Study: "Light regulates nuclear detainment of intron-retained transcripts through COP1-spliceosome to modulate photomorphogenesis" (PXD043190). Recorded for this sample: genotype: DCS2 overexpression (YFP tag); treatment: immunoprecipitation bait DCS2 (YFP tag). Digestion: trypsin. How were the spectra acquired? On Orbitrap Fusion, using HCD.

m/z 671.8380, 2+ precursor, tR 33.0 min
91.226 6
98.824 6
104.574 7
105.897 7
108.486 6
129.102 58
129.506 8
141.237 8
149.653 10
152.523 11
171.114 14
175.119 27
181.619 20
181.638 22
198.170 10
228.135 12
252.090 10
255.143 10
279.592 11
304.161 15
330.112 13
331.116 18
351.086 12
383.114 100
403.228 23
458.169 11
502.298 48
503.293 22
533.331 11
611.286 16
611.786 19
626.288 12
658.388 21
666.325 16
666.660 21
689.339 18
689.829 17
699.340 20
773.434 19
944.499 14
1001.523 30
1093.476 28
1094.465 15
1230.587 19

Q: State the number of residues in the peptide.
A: It has 14 residues.

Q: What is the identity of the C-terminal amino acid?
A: Arginine, written R.

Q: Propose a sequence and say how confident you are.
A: LGGDGGNNGVVVER
Estimated confidence: 0.99

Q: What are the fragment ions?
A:
ion	m/z
y4	502.298
y1	175.119
y3	403.228
y6	658.388
y2	304.161
b2	171.114
b3	228.135

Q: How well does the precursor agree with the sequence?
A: The error is -1.7 ppm, given a calculated m/z of 671.8391.

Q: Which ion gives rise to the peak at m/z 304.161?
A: At m/z 304.161 the ion is y2, which denotes the last 2 residues (ER), charge 1+.